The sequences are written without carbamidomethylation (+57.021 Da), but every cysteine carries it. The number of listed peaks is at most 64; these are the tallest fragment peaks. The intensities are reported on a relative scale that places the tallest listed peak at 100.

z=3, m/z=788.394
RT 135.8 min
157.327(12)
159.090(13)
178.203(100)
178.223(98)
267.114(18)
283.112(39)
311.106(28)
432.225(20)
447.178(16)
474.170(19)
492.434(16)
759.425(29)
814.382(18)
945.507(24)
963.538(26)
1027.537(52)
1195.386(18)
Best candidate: M[+15.9949]YYSAVDPTKDIFTGLIGPMK
Assignment confidence: highly likely
Molecular formula: C108H167N23O32S2; Calculated monoisotopic mass: 2362.1589 Da; Order not fixed by the main ion series: M1-Y2, S4-D7, P8-I12, F13-I17, G18-K21
Ion assignments: 283.112 = a2 | 759.425 = y14++ | 311.106 = b2 | 963.538 = y9 | 945.507 = y18++ | 432.225 = y4 | 474.170 = b3

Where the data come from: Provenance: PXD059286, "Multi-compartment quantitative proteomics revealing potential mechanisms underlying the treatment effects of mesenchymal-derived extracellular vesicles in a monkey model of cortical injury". The sample was obtained from Macaca mulatta. Conditions of this sample: material: depleted plasma; health: cortical injury of primary motor cortex; time: 14 days after injury (before second infusion). Proteolysis was carried out with trypsin. MS2 spectra: HCD, acquired on Orbitrap Fusion Lumos.